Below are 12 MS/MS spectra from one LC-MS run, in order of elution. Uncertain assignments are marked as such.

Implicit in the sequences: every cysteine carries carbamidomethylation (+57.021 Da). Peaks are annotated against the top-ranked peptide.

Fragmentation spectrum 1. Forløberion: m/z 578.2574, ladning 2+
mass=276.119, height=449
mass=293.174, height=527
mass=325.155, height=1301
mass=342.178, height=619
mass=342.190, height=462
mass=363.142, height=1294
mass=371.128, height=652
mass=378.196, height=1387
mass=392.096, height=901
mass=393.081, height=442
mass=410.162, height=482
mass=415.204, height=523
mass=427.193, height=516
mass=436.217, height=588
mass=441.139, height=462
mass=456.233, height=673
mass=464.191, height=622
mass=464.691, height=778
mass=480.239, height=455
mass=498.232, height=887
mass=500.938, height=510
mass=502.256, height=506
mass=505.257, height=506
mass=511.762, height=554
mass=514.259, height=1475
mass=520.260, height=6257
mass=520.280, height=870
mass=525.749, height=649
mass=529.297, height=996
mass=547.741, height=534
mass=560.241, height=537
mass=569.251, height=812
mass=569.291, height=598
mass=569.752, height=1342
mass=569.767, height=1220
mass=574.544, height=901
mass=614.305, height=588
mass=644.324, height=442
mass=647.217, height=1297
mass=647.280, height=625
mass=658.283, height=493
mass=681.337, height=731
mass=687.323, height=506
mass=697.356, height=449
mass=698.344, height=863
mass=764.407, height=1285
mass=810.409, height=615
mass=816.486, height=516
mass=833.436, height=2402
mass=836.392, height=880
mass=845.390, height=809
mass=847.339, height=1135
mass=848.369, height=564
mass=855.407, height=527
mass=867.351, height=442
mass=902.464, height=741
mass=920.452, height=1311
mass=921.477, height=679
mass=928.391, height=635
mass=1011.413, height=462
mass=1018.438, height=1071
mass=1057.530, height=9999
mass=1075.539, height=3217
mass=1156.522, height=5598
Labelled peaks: y9-H3PO4 833.436, y4 378.196, p-NH3++ 569.752, y10-H3PO4 920.452, b6-H2O 647.217, y8 764.407, b8-H2O 847.339, y10 1018.438, b3 392.096, p-H2O++ 569.251
Candidates:
* HSS(ph)SVSLSSGK (confidence 30%)
* HSSSVS(ph)LSSGK (confidence 30%)
* HSSSVSLSS(ph)GK (confidence 10%)
* HS(ph)SSVSLSSGK (confidence 10%)
Precursor neutral mass: 1154.500 Da

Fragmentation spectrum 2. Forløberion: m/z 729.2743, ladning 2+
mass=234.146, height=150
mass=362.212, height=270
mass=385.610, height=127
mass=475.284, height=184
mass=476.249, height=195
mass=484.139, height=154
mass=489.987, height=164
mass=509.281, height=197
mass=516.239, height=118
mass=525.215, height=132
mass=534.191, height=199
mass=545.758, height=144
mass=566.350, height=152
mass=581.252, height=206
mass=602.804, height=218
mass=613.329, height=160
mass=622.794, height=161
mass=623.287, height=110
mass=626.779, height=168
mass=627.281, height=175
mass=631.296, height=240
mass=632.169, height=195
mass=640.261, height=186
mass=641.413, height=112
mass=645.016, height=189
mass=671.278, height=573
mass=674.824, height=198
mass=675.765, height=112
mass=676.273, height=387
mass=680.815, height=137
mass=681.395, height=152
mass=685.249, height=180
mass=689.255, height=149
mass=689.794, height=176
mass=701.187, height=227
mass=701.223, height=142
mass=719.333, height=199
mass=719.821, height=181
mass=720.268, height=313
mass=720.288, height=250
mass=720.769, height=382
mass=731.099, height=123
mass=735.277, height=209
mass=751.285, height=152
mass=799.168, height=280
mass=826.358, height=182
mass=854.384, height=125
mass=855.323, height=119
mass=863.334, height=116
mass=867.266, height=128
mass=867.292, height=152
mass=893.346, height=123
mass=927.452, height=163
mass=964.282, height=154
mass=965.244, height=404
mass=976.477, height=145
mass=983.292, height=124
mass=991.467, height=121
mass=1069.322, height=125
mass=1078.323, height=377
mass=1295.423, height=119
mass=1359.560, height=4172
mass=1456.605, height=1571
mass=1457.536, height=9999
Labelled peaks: p 1457.536, b8-H2O 965.244, p-H2O++ isotope 720.769, b9-H2O 1078.323, p-H2O++ 720.268, b6 799.168, b6-H3PO4 701.187, y10-H3PO4++ 581.252, b5-H3PO4 534.191, b5 632.169, y4 475.284, y7 826.358, y2 234.146
Candidates:
* (pyro)-QSHS(ph)ES(ph)PSLQSK (confidence 70%)
* (pyro)-QS(ph)HSES(ph)PSLQSK (confidence 20%)
Precursor neutral mass: 1456.534 Da

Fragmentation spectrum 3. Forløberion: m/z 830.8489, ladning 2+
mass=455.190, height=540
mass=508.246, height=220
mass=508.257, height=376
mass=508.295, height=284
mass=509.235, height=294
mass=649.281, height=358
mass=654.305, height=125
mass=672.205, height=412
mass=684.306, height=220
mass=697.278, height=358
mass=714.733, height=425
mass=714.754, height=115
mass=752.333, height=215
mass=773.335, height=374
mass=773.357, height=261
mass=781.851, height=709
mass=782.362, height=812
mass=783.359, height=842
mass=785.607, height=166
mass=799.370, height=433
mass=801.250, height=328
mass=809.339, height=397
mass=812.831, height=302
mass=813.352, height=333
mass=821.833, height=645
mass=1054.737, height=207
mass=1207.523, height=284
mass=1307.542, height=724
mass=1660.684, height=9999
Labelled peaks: p 1660.684, y12 1307.542, p-H3PO4++ 781.851, p-H2O++ 821.833, b4 455.190, y14++ 773.335
Candidates:
* DHTTPSENGDVPS(ph)PK (confidence 45%)
* DHTTPS(ph)ENGDVPSPK (confidence 10%)
Precursor neutral mass: 1659.683 Da

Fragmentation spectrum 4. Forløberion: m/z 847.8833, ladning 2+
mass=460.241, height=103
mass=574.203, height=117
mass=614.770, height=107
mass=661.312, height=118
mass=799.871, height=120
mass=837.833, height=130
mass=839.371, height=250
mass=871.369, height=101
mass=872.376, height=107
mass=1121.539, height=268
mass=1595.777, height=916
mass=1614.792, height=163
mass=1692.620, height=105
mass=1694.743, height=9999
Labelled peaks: p 1694.743, y10 1121.539, p-NH3++ 839.371, y6 661.312, b4 574.203, b7 isotope 872.376, y4 460.241, b7 871.369
Candidates:
* YRSS(ph)PTVYNSPTDK (confidence 55%)
* YRS(ph)SPTVYNSPTDK (confidence 15%)
* Y(ph)RSSPTVYNSPTDK (confidence 15%)
Precursor neutral mass: 1693.752 Da

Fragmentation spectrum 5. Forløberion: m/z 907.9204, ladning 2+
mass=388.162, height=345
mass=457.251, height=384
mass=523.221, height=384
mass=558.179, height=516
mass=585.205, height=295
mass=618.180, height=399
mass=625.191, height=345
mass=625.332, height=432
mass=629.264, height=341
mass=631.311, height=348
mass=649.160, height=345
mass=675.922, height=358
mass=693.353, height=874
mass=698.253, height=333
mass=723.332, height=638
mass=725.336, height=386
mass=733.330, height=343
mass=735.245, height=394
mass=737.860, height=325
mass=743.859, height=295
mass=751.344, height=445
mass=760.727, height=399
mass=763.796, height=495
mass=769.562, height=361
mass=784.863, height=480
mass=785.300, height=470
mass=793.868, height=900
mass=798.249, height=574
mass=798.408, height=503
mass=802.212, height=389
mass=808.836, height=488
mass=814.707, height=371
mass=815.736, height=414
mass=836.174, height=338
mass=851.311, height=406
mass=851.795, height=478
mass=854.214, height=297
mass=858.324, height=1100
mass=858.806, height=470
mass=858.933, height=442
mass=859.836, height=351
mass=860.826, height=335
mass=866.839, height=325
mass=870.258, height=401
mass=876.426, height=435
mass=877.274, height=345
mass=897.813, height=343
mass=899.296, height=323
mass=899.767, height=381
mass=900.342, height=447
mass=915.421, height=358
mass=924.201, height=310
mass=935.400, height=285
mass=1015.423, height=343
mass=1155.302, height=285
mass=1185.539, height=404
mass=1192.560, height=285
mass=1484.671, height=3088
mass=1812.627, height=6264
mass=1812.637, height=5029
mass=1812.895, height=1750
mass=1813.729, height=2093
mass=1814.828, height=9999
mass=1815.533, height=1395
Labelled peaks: p 1814.828, y13 1484.671, b7-H3PO4 693.353, y14-NH3++ 784.863, p-H3PO4++ 858.933, y5 631.311
Candidates:
* TQTPPVS(ph)PAPQPTEER (confidence 55%)
Precursor neutral mass: 1813.826 Da

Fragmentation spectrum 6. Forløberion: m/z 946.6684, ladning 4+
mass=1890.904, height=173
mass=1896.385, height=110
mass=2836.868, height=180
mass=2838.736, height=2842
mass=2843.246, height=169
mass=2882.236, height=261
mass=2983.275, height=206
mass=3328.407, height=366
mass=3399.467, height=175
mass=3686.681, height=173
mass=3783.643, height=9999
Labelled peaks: p 3783.643, y30 3328.407, y26 2882.236, y27 2983.275, y31 3399.467
Candidates:
* VGVEASEETPQTSSSSARPGTPSDHQSQEAS(ph)QFER (confidence 10%)
* VGVEASEETPQTSSSSARPGT(ph)PSDHQSQEASQFER (confidence 10%)
* VGVEASEETPQTSSSSARPGTPSDHQS(ph)QEASQFER (confidence 5%)
* VGVEASEETPQTSSSSARPGTPS(ph)DHQSQEASQFER (confidence 5%)
Precursor neutral mass: 3782.644 Da

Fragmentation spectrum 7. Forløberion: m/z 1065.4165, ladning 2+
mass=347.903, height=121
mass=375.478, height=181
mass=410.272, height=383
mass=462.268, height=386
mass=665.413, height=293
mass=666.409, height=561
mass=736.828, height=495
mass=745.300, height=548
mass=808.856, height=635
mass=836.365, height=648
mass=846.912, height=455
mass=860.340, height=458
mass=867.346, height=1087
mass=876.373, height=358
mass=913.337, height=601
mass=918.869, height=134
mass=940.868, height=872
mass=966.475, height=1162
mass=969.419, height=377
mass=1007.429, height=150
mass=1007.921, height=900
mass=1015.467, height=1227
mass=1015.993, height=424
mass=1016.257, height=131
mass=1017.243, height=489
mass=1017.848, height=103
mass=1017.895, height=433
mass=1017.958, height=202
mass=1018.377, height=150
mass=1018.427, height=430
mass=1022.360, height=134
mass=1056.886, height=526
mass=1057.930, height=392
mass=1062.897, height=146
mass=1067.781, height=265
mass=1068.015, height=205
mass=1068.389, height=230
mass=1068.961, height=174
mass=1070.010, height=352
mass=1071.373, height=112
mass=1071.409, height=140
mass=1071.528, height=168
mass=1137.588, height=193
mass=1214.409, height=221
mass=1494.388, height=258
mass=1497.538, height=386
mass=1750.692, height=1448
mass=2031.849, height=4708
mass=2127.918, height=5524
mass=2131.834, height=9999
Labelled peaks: y14 1750.692, y14-NH3++ 867.346, p-NH3++ 1056.886, y4 462.268, y12 1497.538, y10 1214.409
Candidates:
* YSEPRPWS(ph)STDS(ph)DSSLR (confidence 30%)
* YSEPRPWSS(ph)TDS(ph)DSSLR (confidence 20%)
* YSEPRPWSST(ph)DS(ph)DSSLR (confidence 10%)
* YSEPRPWS(ph)ST(ph)DSDSSLR (confidence 5%)
Precursor neutral mass: 2128.818 Da

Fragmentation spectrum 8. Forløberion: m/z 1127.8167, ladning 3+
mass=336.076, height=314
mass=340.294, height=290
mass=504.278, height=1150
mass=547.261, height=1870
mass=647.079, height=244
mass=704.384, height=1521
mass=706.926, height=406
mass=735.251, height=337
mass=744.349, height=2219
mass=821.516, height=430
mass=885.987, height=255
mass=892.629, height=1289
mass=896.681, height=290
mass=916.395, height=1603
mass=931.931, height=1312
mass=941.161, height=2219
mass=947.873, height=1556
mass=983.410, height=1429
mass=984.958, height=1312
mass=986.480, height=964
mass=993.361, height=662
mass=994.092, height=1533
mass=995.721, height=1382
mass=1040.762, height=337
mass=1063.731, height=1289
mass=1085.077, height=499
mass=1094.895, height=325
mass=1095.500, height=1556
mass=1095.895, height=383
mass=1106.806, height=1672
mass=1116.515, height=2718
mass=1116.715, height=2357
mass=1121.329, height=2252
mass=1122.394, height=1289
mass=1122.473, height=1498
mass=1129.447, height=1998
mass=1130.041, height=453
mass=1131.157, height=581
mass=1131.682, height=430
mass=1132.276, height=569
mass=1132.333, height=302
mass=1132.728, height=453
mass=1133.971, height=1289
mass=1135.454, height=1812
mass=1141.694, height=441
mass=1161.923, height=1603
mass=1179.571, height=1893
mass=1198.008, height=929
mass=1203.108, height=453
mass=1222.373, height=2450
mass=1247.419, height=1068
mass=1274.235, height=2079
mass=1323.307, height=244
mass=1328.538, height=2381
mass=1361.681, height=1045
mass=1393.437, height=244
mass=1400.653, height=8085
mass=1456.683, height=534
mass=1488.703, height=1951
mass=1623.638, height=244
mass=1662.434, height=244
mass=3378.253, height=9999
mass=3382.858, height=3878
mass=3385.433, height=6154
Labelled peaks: y13 1400.653, y14++ 744.349, b4 547.261, b16++ 947.873, y6 704.384, y21++ 1133.971, b8 986.480
Candidates:
* FRENPDQVEPEDGS(ph)DVSPGPNSEDSIEEVK (confidence 40%)
* FRENPDQVEPEDGSDVS(ph)PGPNSEDSIEEVK (confidence 20%)
Precursor neutral mass: 3380.428 Da

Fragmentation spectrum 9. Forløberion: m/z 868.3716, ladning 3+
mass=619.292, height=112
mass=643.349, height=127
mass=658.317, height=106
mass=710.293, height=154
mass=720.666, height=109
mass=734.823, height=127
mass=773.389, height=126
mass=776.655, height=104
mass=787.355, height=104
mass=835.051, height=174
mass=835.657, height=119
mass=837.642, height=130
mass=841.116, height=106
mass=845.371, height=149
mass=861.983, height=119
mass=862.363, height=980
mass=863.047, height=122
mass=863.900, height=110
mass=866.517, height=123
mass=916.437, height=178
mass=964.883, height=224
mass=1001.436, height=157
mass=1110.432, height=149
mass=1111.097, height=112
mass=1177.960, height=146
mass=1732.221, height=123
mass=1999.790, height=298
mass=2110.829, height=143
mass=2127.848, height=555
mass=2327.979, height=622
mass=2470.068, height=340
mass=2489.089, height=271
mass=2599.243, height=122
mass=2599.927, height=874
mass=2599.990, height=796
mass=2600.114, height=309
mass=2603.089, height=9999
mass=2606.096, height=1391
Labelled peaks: p 2603.089, p-H2O+++ 862.363, y20 2327.979, y18 2127.848, y17 1999.790, y16++ 964.883, b20-NH3++ 1177.960, y18-NH3 2110.829, y6 643.349, b6-NH3 658.317, b7-NH3 787.355, y20+++ 776.655
Candidates:
* QFSIQAEDERES(ph)TDDESNPLGR (confidence 35%)
* QFSIQAEDEREST(ph)DDESNPLGR (confidence 20%)
Precursor neutral mass: 2602.093 Da

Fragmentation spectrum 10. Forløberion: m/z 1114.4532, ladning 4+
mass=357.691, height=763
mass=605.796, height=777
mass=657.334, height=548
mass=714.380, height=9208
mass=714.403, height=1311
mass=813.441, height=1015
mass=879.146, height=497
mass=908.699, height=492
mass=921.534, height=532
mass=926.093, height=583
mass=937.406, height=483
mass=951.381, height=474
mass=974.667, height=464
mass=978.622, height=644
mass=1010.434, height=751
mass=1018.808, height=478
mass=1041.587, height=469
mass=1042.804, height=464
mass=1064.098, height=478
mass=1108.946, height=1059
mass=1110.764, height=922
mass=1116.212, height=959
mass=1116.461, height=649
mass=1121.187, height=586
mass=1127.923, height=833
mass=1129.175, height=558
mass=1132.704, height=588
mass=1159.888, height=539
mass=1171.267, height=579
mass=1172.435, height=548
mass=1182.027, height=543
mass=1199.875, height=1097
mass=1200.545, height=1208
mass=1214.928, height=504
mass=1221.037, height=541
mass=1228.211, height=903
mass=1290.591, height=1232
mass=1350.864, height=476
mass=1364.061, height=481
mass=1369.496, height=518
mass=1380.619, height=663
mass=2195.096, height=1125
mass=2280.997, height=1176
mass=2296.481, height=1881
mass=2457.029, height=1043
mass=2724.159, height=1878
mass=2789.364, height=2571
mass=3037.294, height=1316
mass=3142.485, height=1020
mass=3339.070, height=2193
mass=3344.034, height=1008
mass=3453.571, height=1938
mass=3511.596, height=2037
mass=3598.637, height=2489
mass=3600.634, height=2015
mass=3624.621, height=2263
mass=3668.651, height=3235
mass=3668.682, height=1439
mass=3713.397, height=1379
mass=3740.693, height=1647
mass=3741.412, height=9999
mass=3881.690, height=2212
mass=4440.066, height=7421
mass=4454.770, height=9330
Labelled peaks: b33 3741.412, p 4454.770, y6 714.380, y22 2724.159, a33 3713.397, y7 813.441, y6++ 357.691, y11 1380.619, y22+++ 908.699, y23+++ 951.381
Candidates:
* EADEEGGENGPADQGFQPQEEEEREDSDT(ph)EEQVPEALER (confidence 40%)
* EADEEGGENGPADQGFQPQEEEEREDS(ph)DTEEQVPEALER (confidence 15%)
Precursor neutral mass: 4453.784 Da

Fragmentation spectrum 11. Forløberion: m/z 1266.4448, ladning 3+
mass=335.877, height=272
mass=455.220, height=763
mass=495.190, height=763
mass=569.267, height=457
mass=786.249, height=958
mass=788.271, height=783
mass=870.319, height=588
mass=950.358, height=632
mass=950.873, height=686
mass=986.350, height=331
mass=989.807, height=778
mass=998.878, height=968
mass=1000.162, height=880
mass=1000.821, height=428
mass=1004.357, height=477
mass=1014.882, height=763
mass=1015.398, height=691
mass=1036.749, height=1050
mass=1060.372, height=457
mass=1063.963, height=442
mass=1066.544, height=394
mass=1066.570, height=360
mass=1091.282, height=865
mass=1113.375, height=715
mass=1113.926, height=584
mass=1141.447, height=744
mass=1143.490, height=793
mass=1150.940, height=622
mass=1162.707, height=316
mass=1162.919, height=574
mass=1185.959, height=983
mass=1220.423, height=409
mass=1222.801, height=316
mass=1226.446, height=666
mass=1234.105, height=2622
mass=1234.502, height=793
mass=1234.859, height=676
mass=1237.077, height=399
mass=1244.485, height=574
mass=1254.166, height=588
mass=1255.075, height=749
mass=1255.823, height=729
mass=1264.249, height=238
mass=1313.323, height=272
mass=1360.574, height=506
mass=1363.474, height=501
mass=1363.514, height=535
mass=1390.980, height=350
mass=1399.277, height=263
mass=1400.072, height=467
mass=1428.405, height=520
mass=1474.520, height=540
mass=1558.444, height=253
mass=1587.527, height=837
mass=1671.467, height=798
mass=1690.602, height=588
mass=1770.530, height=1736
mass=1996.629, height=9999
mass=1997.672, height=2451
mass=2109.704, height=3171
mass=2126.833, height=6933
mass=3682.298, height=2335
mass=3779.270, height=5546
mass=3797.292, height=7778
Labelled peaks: y17 1996.629, p 3797.292, b19 2126.833, y18 2109.704, y15 1770.530, y14 1671.467, y17-H2O++ 989.807, b4 495.190, b7 870.319, b13 1474.520, y10 1313.323
Candidates:
* FSEMM(ox)NNMGGDEDVDLPEVDGADDDS(ph)QDS(ph)DDEK (confidence 75%)
* FSEM(ox)MNNMGGDEDVDLPEVDGADDDS(ph)QDS(ph)DDEK (confidence 10%)
* FSEMMNNM(ox)GGDEDVDLPEVDGADDDS(ph)QDS(ph)DDEK (confidence 5%)
Precursor neutral mass: 3796.313 Da

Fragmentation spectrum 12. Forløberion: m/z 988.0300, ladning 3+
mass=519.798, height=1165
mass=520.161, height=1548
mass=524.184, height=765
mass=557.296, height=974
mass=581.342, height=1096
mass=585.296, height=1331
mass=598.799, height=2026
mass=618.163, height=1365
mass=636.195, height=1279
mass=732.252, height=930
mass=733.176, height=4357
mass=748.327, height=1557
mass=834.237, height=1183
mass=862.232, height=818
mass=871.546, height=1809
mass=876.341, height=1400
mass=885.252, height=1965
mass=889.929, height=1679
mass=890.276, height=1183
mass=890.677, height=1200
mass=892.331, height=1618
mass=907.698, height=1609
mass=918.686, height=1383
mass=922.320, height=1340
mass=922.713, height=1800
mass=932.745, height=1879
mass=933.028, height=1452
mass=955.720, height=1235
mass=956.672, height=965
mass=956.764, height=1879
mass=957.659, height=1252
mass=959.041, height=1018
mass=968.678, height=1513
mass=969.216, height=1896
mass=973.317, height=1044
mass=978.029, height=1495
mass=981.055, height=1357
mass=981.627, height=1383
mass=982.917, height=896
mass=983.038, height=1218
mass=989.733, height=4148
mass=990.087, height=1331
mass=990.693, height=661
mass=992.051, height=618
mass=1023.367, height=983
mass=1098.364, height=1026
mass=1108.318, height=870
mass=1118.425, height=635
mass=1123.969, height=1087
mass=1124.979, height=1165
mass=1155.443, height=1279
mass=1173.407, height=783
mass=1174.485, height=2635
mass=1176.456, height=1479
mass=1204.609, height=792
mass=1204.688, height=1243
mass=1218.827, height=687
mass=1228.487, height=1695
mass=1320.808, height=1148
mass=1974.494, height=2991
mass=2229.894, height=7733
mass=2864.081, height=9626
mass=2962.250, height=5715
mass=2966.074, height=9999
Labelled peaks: y18 2229.894, b6 733.176, y21+++ 892.331, y5 581.342, y19-H3PO4++ 1123.969, b9 1108.318
Candidates:
* DGDSY(ph)DPYDFS(ph)DTEEEMPQVHTPK (confidence 10%)
* DGDSY(ph)DPYDFSDT(ph)EEEMPQVHTPK (confidence 10%)
* DGDS(ph)YDPYDFS(ph)DTEEEMPQVHTPK (confidence 10%)
* DGDSYDPY(ph)DFS(ph)DTEEEMPQVHTPK (confidence 5%)
Precursor neutral mass: 2961.068 Da

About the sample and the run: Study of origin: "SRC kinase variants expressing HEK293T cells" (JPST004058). Species of origin: Homo sapiens. Conditions of this sample: strain: HEK293T; material: cell lysate; extract: TiO2 phosphopeptide enrichment; genotype: GFP only (control). The protease here was trypsin.